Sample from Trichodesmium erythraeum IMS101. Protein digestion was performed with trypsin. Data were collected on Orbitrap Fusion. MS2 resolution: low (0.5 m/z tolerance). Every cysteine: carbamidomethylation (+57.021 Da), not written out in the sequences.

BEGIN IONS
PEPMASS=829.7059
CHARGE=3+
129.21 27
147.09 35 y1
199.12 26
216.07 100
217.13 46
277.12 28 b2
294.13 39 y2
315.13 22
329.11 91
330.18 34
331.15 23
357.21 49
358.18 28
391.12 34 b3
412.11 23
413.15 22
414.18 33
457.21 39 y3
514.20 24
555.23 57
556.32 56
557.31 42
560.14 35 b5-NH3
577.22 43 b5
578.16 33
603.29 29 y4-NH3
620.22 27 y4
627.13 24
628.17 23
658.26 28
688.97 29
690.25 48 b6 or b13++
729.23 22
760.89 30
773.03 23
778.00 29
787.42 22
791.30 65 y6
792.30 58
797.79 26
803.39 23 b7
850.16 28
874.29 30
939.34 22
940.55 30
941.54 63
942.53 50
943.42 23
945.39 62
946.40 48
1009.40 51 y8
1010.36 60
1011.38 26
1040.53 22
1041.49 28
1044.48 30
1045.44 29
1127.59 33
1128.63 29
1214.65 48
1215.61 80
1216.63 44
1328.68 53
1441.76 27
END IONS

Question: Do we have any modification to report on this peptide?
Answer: Yep: oxidation on M16.

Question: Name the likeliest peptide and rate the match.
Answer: FENADIITDSDSAVAM[Oxidation]GNYYFK (0.99)

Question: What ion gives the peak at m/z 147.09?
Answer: The ion at m/z 147.09 is y1, corresponding to the last residue (K), charge 1+.

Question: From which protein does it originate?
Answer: Phosphoribosyl-AMP cyclohydrolase (Tery_2918, Q110I9), residues 117 to 138.

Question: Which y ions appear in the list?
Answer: y1, y2, y3, y4, y6 and y8.